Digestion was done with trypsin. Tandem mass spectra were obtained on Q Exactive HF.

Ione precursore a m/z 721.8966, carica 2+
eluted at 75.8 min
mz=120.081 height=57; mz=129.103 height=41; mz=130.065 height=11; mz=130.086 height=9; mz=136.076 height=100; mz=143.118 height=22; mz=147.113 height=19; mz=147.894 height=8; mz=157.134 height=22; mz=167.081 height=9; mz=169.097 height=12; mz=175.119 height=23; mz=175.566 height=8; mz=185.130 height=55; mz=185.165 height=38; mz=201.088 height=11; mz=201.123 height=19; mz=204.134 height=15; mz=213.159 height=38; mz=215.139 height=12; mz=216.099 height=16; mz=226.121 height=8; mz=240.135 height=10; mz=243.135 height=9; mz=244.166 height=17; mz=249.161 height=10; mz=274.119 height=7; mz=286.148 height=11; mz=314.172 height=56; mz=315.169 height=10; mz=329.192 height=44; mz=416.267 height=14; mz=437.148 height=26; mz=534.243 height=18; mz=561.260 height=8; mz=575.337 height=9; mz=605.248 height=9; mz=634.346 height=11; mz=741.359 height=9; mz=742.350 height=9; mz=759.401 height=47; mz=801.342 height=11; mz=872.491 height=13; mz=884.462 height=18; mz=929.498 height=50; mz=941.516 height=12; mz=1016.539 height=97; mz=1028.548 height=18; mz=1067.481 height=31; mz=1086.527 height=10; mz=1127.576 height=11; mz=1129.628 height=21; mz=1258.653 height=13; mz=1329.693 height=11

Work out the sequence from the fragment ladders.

Precursor m/z 721.8966 at 2+ works out to 1441.779 Da neutral mass.

y ladder from the C-terminus, baseline water + proton = 19.018:
y1 175.119: +156.101 = R
y3 416.267: +241.148 = tentatively L/I + Q, order unknown
y(n) 759.401: +343.134 = residues left unassigned
y(n) 872.491: +113.090 = L/I
y(n) 929.498: +57.007 = G
y(n) 1016.539: +87.041 = S
y(n) 1129.628: +113.089 = L/I
y(n) 1258.653: +129.025 = E
y(n) 1329.693: +71.040 = A
The gap from the last y ion to the whole peptide (MH+) is 113.09, which corresponds to L/I

We read the b series from the N-terminus, starting from a proton (1.007):
b2 185.130: +184.123 = tentatively A + L/I, order unknown
b3 314.172: +129.042 = E

Partial sequence: LAELSGL<343.134><241.148>R. Each L may be isoleucine.

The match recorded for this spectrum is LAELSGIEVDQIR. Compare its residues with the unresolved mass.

343.134 = EVD (calculated 343.138)
241.148 = QI (calculated 241.143)
The whole peptide comes to 1441.778 Da, against 1441.779 measured.

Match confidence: 99%
Fragment annotation:
a2	157.134
y1	175.119
b2	185.130
b3	314.172
y3	416.267
y6	759.401
y7	872.491
y8	929.498
y9	1016.539
y10	1129.628
y11	1258.653
y12	1329.693